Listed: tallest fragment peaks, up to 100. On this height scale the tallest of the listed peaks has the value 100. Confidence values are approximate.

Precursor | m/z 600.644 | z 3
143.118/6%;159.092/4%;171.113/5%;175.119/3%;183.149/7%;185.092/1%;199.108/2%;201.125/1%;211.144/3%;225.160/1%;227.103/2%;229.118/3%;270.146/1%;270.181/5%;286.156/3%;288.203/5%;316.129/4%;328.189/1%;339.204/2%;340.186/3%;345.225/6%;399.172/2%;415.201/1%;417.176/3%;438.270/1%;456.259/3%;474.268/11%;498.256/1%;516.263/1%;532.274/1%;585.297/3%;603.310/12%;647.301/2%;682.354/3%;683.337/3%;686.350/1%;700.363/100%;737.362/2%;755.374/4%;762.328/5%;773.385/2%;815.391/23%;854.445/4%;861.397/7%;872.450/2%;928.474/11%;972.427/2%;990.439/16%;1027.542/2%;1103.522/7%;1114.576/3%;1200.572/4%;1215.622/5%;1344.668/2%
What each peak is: y1 +R at 175.12, y2 +I at 288.20, y3 +G at 345.23, y4 +E at 474.27, y5 +E at 603.31, y6 +P at 700.36, y7 +D at 815.39, y8 +L at 928.47, y9 +V at 1027.54, y10 +S at 1114.58, y11 +T at 1215.62, y12 +E at 1344.67, b2 +GL at 171.11, b3 +V at 270.18, b4 +W at 456.26, b6 +ET at 686.35, b7 +S at 773.39, b8 +V at 872.45, y6-H2O at 682.35, y6-NH3 at 683.34, b7-H2O at 755.37, b8-H2O at 854.45, a2 at 143.12, internal PE-CO at 199.11, internal LD-CO at 201.13, internal PE at 227.10, internal LD at 229.12, internal VW at 286.16, internal WE at 316.13, internal VLD at 328.19, internal VWE at 415.20, internal WET at 417.18, immonium W at 159.09
Candidates, best first:
1) GLVWETSVLDPEEGIR (confident)
Mods: none | Monoisotopic mass: 1798.9101 Da | Matched intensity: 77% | Cleavages seen: 14 of 15 | Protein: Citrate synthase (LOC113496076, A0A7E5VS57) | Location: 79-94 | Taxon: Trichoplusia ni | Residues whose order the peaks leave open: G1-L2

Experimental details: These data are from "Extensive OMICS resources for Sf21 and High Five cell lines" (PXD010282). Organisms in this study: Spodoptera frugiperda and Trichoplusia ni. The sample: strain: High Five; material: cells; extract: tryptic peptides, high pH reversed-phase prefractionated; method: MaxQuant Andromeda peak list, HCD FTMS. Protease used: trypsin. Where isotope peaks gave a fragment's charge, it was converted to its singly charged m/z.